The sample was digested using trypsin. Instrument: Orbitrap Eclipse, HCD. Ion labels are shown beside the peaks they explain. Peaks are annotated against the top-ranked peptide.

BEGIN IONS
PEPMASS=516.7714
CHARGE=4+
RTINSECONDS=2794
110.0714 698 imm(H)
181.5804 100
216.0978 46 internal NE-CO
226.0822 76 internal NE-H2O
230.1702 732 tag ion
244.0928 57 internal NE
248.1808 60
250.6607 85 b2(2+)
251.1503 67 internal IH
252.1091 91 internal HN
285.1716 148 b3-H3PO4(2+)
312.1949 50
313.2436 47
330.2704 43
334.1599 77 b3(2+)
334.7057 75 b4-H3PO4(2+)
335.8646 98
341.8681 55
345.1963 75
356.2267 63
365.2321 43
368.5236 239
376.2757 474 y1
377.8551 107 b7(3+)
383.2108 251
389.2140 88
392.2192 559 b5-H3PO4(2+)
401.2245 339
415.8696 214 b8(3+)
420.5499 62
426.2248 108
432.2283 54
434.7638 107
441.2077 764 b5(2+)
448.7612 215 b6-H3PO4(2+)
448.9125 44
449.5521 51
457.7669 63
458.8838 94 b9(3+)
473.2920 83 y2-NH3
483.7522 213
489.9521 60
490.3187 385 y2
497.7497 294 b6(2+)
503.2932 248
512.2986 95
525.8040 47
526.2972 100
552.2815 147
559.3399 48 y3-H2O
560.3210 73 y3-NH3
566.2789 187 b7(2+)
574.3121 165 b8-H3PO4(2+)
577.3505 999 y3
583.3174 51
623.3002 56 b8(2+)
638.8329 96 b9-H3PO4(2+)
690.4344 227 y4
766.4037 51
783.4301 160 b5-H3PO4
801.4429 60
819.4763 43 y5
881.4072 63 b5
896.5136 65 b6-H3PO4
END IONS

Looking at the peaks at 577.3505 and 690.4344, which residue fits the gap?
Between the peaks lies a gap of 113.0839, matching leucine or isoleucine (L/I), for which the residue mass is 113.0841.

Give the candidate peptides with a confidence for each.
  [+229.1629]-NRS[+79.9663]VDIHNELSNK[+229.1629] (confidence 0.99)

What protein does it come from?
DNA-(apurinic or apyrimidinic site) endonuclease (APE1, O97240), residues 248 to 260.

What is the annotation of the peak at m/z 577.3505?
mz=577.3505; ion=y3; description=the last 3 residues (SNK), charge 1+